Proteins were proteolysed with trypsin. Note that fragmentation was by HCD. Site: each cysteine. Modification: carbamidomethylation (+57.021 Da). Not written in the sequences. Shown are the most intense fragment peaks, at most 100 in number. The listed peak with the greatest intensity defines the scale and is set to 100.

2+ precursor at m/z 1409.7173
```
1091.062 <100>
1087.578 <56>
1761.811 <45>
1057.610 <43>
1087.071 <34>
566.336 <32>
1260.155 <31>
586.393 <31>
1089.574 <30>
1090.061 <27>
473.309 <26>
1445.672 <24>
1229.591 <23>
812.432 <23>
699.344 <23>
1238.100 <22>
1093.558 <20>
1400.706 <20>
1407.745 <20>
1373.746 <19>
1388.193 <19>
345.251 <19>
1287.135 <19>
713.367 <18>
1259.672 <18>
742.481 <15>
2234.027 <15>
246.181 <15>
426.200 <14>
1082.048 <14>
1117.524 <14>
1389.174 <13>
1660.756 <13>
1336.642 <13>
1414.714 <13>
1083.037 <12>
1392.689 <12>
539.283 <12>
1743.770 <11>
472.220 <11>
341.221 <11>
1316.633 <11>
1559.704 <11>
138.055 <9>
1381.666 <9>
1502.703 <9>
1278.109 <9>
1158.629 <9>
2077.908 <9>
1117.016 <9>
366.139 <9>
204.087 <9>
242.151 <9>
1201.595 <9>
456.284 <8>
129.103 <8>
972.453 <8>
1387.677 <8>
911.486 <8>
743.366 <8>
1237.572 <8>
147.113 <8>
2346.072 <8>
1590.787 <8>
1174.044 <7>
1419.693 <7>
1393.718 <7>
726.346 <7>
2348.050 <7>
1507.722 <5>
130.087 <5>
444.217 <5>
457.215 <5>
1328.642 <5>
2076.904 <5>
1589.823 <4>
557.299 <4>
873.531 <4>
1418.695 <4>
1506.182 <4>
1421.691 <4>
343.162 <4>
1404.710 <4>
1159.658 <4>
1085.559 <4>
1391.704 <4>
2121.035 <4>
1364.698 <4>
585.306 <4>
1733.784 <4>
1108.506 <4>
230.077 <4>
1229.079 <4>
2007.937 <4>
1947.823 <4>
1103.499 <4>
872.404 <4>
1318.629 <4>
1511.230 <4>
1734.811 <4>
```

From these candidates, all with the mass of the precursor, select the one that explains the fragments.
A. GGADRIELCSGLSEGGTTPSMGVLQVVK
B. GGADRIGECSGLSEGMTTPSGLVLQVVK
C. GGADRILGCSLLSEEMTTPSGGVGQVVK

Select A (GGADRIELCSGLSEGGTTPSMGVLQVVK). Matched ions (b and y): 28 for A, 12 for B and 10 for C.

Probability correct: 99%
Marked peaks: y1 +K 147.113, y2 +V 246.181, y3 +V 345.251, y4 +Q 473.309, y5 +L 586.393, y7 +GV 742.481, y8 +M 873.531, y10 +PS 1057.610, y14 1373.746, y16 +SE 1589.823, y24 2+ 1259.672, b5 457.215, b7 +IE 699.344, b8 +L 812.432, b9 +C 972.453, b12 +SGL 1229.591, b13 +S 1316.633, b14 +E 1445.672, b15 +G 1502.703, b16 +G 1559.704, b17 +T 1660.756, b18 +T 1761.811, b21 +PSM 2076.904, b23 2+ +GV 1117.016, b24 +L 2346.072, b25 2+ +Q 1237.572, b26 2+ +V 1287.135, b27 2+ +V 1336.642, y1-H2O 129.103, y1-NH3 130.087, y4-NH3 456.284, b18-H2O 1743.770, b18-H2O 2+ 872.404, b23-NH3 2+ 1108.506, b25-NH3 2+ 1229.079, b26-H2O 2+ 1278.109, a12 1201.595, parent-H2O 2+ 1400.706, internal VLQ 341.221, internal PSMGV 472.220, internal PSMGVL 585.306, b23 2+ iso1 1117.524, b21 iso1 2077.908